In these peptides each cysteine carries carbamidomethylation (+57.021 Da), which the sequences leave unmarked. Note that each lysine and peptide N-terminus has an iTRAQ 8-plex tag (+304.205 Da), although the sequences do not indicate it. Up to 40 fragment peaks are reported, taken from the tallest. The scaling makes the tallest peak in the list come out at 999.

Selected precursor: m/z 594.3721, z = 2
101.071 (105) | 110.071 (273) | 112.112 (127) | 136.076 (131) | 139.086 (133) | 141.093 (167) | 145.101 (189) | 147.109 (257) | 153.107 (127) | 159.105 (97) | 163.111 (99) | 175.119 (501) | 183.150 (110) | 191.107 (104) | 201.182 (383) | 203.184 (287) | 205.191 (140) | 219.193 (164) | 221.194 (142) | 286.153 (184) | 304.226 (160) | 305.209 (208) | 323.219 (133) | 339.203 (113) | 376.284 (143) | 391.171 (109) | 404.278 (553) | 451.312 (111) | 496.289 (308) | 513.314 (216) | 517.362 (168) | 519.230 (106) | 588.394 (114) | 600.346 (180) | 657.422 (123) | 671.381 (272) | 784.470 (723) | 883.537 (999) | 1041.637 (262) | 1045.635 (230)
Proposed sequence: VLASPLQR - 0.99
Mods: only the fixed ones | Elemental formula: C46[13C]7H94N15[15N]O14 | Calculated mass: 1186.7341 Da | Mass error: -3.7 ppm | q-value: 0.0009 | Organism: Capra hircus
Interpreted peaks:
101.071 (105) "immonium Q" | 110.071 (273) "n/a" | 112.112 (127) "n/a" | 136.076 (131) "n/a" | 139.086 (133) "n/a" | 141.093 (167) "n/a" | 145.101 (189) "n/a" | 147.109 (257) "n/a" | 153.107 (127) "n/a" | 159.105 (97) "n/a" | 163.111 (99) "n/a" | 175.119 (501) "y1+" | 183.150 (110) "n/a" | 191.107 (104) "n/a" | 201.182 (383) "n/a" | 203.184 (287) "n/a" | 205.191 (140) "n/a" | 219.193 (164) "n/a" | 221.194 (142) "n/a" | 286.153 (184) "y2-NH3+" | 304.226 (160) "n/a" | 305.209 (208) "n/a" | 323.219 (133) "n/a" | 339.203 (113) "int(PLQ)" | 376.284 (143) "a1+" | 391.171 (109) "n/a" | 404.278 (553) "b1+" | 451.312 (111) "n/a" | 496.289 (308) "y4-NH3+" | 513.314 (216) "y4+" | 517.362 (168) "b2+" | 519.230 (106) "n/a" | 588.394 (114) "b3+" | 600.346 (180) "y5+" | 657.422 (123) "b4-H2O+" | 671.381 (272) "y6+" | 784.470 (723) "y7+" | 883.537 (999) "n/a" | 1041.637 (262) "n/a" | 1045.635 (230) "n/a"

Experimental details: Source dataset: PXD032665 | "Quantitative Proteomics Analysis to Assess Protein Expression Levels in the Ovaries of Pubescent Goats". Sample species: Capra hircus. Conditions of this sample: strain: Anhui white goat; material: ovary; itraq mix: prepubertal and pubertal ovaries. Peptides were generated by digestion with trypsin. The instrument was Q Exactive HF.